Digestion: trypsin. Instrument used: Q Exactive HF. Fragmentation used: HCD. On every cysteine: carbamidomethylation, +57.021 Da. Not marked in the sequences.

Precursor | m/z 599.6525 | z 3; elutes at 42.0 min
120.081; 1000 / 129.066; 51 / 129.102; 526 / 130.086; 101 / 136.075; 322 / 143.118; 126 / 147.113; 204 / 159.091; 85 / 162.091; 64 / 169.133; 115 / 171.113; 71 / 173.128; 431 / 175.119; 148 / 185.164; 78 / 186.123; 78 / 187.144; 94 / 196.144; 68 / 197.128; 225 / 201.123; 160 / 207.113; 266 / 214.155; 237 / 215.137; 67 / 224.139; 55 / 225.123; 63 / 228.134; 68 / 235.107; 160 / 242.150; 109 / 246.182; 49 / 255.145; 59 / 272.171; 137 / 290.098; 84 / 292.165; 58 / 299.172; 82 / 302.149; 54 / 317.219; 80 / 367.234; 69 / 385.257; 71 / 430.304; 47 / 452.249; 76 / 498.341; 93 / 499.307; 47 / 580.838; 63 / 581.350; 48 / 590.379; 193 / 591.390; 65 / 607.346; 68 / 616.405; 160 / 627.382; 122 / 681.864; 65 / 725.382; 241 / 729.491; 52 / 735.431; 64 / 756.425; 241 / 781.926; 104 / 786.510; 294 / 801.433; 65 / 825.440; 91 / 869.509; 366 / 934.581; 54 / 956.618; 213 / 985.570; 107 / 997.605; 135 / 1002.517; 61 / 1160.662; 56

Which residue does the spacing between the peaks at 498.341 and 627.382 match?
A difference of 129.041 is observed; it matches glutamate (E), residue mass 129.043.

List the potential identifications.
FSISSDYKLEEILPR - 99%

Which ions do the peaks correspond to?
y1 175.119, y2 272.171, y3 385.257, y4 498.341, y5 627.382, y6 756.425, y7 869.509, y8 997.605, y8^2+ 499.307, y9 1160.662, y9^2+ 580.838, y11^2+ 681.864, y12^2+ 725.382, y13^2+ 781.926, y14^2+ 825.440, b2 235.107, y2-NH3 255.145, a2 207.113, int(SI-CO) 173.128, int(SI) 201.123, int(SSD) 290.098, int(YK) 292.165, immonium F 120.081, immonium Y 136.075

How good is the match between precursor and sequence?
With a calculated m/z of 599.6525, the error comes to 0.0 ppm.

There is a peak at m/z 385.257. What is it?
The peak at m/z 385.257 is the ion y3, which here means the last 3 residues (LPR), charge 1+.

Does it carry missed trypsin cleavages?
Yes, 1; the enzyme did not cut after K8.

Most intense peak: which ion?
The signal at m/z 120.081 is annotated immonium F: the immonium ion of phenylalanine.